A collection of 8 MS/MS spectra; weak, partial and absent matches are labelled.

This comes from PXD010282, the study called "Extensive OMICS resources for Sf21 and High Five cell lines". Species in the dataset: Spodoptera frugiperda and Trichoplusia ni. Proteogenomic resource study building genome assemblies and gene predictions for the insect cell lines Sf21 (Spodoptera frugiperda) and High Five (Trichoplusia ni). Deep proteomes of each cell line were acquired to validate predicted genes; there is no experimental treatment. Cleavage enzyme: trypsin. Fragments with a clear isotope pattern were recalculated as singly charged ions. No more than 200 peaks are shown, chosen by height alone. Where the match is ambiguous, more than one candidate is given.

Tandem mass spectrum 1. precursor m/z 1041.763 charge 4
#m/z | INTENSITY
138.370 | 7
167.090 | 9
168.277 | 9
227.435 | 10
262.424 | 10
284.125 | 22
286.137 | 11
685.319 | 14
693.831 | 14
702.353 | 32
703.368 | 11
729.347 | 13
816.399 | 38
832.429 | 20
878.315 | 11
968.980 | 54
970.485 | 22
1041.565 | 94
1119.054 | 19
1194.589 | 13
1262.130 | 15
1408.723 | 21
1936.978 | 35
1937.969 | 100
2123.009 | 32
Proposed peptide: FQQAQVNPGEMVGALAAQSLGEPATQMTLNTFHFAGVSSK at M+1 (uncertain, 60%)
Precursor neutral mass: 4163.023 Da (M+1 peak)
Annotation:
mz,ion
284.125,internal PGE
702.353,b6+
816.399,b7+
832.429,y8+
968.980,y18++
970.485,b9+
1194.589,y11+
1408.723,y13+
1936.978,y18+
1937.969,y18+ isotope
2123.009,y20+

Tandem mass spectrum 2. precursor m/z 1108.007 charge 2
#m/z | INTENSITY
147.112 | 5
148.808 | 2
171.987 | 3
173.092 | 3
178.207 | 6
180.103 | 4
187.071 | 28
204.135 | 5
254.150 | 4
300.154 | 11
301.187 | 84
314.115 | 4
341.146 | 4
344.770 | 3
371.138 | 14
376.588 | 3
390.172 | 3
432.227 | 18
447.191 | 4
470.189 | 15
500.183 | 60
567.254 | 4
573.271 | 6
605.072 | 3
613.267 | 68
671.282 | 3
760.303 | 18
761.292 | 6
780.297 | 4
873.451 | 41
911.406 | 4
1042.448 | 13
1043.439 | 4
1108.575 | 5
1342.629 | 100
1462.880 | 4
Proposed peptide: C(pyrocam)GLGELM(ox)LPENEPGSSIMPGK (favoured, 70%)
Precursor neutral mass: 2213.999 Da
Annotation:
mz,ion
147.112,y1+
187.071,internal GE
204.135,y2+
300.154,internal LGE
301.187,y3+
314.115,b3+
341.146,internal PEN
371.138,b4+
390.172,internal ELM(ox)
432.227,y4+
447.191,internal GELM(ox)
470.189,internal PENE
500.183,b5+
573.271,internal PGSSIM
613.267,b6+
760.303,b7+
873.451,y9+
1342.629,y13+

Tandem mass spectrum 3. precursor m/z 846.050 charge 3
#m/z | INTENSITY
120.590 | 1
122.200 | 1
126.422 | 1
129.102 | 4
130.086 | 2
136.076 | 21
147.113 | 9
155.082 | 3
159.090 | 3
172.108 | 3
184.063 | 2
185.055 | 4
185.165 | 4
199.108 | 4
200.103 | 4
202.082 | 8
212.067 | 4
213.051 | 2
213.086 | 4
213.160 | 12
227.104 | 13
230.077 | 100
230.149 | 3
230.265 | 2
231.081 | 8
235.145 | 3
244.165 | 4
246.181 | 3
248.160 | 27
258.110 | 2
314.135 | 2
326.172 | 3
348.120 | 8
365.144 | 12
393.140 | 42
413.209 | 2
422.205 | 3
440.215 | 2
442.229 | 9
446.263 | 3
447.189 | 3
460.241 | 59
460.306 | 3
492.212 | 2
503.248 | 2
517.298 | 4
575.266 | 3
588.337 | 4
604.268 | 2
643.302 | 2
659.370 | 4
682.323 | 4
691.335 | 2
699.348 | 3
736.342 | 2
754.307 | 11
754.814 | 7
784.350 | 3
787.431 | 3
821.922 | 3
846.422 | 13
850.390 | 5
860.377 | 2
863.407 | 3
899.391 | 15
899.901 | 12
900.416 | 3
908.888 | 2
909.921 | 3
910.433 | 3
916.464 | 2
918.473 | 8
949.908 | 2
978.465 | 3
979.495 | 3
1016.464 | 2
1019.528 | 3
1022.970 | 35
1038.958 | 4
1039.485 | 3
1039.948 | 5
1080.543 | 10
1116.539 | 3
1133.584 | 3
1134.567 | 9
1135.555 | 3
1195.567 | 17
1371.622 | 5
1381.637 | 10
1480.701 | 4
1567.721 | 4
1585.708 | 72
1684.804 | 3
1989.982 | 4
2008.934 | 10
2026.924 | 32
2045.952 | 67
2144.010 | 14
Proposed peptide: DNYVPEVSALEHDIIEVDPDTK plus a calcium ion in place of two protons (+37.947 Da), site not determined (probable, 90%)
Precursor neutral mass: 2535.128 Da
Annotation:
mz,ion
129.102,y1-H2O+
130.086,y1-NH3+
136.076,imm(Y)
147.113,y1+
199.108,internal PE-CO
202.082,a2+
212.067,b2-H2O+
213.051,b2-NH3+
213.086,internal DP
227.104,internal PE
230.077,b2+
230.149,y2-H2O+
231.081,b2+ isotope
248.160,y2+
314.135,internal PDT
326.172,internal VPE
365.144,a3+
393.140,b3+
442.229,y4-H2O+
460.241,y4+
492.212,b4+
575.266,y5+
754.307,b13++
754.814,b13++ isotope
909.921,y16++
916.464,y8+
1022.970,y18++
1038.958,b18++
2026.924,y18-H2O+
2144.010,y19+

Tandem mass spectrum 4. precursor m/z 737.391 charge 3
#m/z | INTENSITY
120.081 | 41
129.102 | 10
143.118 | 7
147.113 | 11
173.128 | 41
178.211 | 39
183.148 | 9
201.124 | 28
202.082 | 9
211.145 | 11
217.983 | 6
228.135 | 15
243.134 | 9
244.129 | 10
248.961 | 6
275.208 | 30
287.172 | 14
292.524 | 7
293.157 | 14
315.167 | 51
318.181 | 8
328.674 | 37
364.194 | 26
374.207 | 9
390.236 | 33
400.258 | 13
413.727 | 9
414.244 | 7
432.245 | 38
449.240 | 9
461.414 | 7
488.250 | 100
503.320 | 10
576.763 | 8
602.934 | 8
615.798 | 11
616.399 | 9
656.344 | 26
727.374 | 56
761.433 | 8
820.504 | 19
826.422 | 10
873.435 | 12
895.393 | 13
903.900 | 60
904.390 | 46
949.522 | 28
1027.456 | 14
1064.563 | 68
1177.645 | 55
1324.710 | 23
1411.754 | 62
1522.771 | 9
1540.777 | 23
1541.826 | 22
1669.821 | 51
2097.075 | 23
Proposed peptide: ISGGLLEESFLDEGFLLN(deam)KK (secure, 99%)
Modifications: deamidation on N18
Elemental formula: C101H160N22O33
Precursor neutral mass: 2209.151 Da
Residues whose order the peaks leave open: G14-F15
Annotation:
mz,ion
120.081,imm(F)
129.102,y1-H2O+
147.113,y1+
173.128,a2+
201.124,b2+
202.082,internal SGG
228.135,internal GGL
243.134,internal LE
244.129,internal N(deam)K
275.208,y2+
287.172,a4+
315.167,b4+
318.181,internal GFL
390.236,y3+
503.320,y4+
616.399,y5+
820.504,y7+
826.422,y14-H2O++
949.522,y8+
1064.563,y9+
1177.645,y10+
1324.710,y11+
1411.754,y12+
1522.771,y13-H2O+
1540.777,y13+
1669.821,y14+
2097.075,y19+

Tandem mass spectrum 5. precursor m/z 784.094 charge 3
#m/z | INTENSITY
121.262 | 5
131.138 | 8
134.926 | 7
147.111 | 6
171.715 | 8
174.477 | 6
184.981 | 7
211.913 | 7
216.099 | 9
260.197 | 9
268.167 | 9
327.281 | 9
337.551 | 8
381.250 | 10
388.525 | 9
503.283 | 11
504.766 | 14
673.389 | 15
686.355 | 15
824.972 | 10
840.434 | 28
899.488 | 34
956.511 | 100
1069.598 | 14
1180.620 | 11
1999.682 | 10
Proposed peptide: QIAEMLPGILSQLGPEGLN(deam)QLK (favoured, 75%); or QIAEMLPGILSQLGPEGLNQ(deam)LK (outside chance, 15%)
Same sequence; the site is what is uncertain.
Precursor neutral mass: 2349.260 Da
Annotation (first sequence):
mz,ion
147.111,y1+
216.099,internal SQ
260.197,y2+
268.167,internal LPG
381.250,internal LPGI
503.283,y4+
673.389,y6+
686.355,b6+
840.434,b8+
899.488,y8+
956.511,y9+
1069.598,y10+
1180.620,y11-NH3+

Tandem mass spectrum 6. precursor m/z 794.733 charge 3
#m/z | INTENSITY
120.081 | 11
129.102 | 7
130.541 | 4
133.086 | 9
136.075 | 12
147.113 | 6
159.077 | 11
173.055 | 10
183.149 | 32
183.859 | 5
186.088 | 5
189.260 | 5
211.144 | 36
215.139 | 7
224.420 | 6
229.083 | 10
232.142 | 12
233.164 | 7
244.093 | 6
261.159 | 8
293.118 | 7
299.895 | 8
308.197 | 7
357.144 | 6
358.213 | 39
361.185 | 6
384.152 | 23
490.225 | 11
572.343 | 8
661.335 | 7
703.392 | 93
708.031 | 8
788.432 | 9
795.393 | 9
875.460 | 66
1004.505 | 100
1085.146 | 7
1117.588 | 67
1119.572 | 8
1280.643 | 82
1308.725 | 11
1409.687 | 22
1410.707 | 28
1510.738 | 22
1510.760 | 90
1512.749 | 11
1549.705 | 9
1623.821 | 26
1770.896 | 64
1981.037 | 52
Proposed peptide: GDAGTPLFLTEYIESGKIEEGR (secure, 99%)
Modifications: none
Elemental formula: C105H164N26O37
Source protein: Carboxypeptidase (LOC113494524, A0A7E5VK88)
Species: Trichoplusia ni
Precursor neutral mass: 2381.177 Da
Residues whose order the peaks leave open: G1-D2, G4-T5, P6-L7, G16-I18, G21-R22
Annotation:
mz,ion
120.081,imm(F)
136.075,imm(Y)
159.077,internal GT
173.055,b2+
183.149,internal PL-CO
211.144,internal PL
215.139,internal LT
232.142,y2+
233.164,internal LF-CO
244.093,b3+
261.159,internal LF
358.213,internal PLF
361.185,y3+
384.152,b5-H2O+
490.225,y4+
572.343,internal PLFLT
788.432,y7+
875.460,y8+
1004.505,y9+
1117.588,y10+
1280.643,y11+
1409.687,y12+
1510.738,y13+
1623.821,y14+
1770.896,y15+
1981.037,y17+

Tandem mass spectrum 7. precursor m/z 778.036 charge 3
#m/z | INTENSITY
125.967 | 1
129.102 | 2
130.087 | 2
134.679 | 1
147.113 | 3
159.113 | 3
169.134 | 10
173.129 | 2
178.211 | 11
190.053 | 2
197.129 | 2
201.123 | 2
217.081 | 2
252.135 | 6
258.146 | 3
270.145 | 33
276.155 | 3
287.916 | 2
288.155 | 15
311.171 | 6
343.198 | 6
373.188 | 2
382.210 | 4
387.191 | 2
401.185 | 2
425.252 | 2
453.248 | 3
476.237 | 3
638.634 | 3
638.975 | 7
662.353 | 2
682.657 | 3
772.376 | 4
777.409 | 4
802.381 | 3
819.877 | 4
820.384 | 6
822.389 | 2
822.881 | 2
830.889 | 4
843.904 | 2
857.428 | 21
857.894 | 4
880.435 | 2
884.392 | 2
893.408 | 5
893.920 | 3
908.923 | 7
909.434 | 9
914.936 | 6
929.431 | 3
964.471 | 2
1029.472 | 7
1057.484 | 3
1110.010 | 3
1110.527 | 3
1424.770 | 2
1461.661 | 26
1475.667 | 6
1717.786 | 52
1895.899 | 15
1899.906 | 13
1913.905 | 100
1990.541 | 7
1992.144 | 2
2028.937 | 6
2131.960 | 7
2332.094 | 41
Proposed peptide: no reliable match
Precursor neutral mass: 2331.086 Da

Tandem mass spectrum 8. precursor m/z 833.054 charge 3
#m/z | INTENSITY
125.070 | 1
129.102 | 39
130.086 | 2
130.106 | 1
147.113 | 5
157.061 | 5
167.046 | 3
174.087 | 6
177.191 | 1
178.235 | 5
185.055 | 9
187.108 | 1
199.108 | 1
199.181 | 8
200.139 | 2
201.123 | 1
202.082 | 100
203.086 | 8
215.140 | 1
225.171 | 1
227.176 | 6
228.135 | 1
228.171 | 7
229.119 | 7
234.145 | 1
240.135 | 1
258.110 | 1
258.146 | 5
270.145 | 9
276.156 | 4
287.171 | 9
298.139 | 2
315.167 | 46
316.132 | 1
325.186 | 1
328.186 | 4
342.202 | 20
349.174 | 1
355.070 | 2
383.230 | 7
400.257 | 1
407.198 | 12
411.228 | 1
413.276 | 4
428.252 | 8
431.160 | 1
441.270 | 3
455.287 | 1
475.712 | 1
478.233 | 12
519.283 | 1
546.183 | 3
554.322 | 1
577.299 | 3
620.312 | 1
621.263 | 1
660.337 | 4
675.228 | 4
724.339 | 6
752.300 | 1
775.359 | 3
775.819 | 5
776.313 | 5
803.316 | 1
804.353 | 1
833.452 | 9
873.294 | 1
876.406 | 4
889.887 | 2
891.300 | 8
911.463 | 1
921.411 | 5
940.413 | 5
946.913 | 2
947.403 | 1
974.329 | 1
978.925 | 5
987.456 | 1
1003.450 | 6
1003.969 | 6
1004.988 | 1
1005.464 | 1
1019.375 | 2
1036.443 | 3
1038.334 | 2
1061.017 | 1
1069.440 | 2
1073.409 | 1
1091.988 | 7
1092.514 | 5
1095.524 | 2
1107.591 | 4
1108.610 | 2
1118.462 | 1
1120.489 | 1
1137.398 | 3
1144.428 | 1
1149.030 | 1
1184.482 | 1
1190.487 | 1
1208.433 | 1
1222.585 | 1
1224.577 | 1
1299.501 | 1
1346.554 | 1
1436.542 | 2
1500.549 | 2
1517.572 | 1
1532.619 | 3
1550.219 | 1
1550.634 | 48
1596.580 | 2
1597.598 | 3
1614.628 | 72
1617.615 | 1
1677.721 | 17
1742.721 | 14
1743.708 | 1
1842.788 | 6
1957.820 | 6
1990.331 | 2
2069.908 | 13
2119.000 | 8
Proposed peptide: SNIILDVKPW(diox)DDETDM(ox)VAMEK (probable, 90%)
Modifications: dioxidation on W10 and oxidation on M16
Elemental formula: C106H169N25O40S2
Source protein: Probable elongation factor 1-delta isoform X1 (LOC113496314, A0A7E5VSF0)
Species: Trichoplusia ni
Precursor neutral mass: 2496.140 Da
Residues whose order the peaks leave open: S1-N2, T14-D15
Annotation:
mz,ion
129.102,y1-H2O+
130.086,y1-NH3+
130.106,y1-H2O+ isotope
147.113,y1+
174.087,a2+
185.055,b2-NH3+
199.181,internal II-CO
200.139,internal NI-CO
201.123,internal LD-CO
202.082,b2+
203.086,internal AM
227.176,internal II
228.135,internal NI
228.171,internal VK
229.119,internal LD
258.146,y2-H2O+
276.156,y2+
287.171,a3+
298.139,b3-NH3+
315.167,b3+
316.132,internal PW(diox)
328.186,internal LDV
342.202,internal ILD
400.257,a4+
407.198,y3+
411.228,b4-NH3+
428.252,b4+
441.270,internal ILDV
455.287,internal IILD
478.233,y4+
546.183,internal PW(diox)DD
577.299,y5+
660.337,y6-CH4SO+
675.228,internal PW(diox)DDE
724.339,y6+
921.411,y15++
940.413,y8+
946.913,y16-CH4SO++
978.925,y16++
1069.440,y9+
1091.988,y18++
1120.489,y10-CH4SO+
1184.482,y10+
1299.501,y11+
1500.549,y12-NH3+
1517.572,y12+
1550.634,y13-CH4SO+
1597.598,y13-NH3+
1614.628,y13+
1742.721,y14+
2069.908,y17+
2119.000,y18-CH4SO+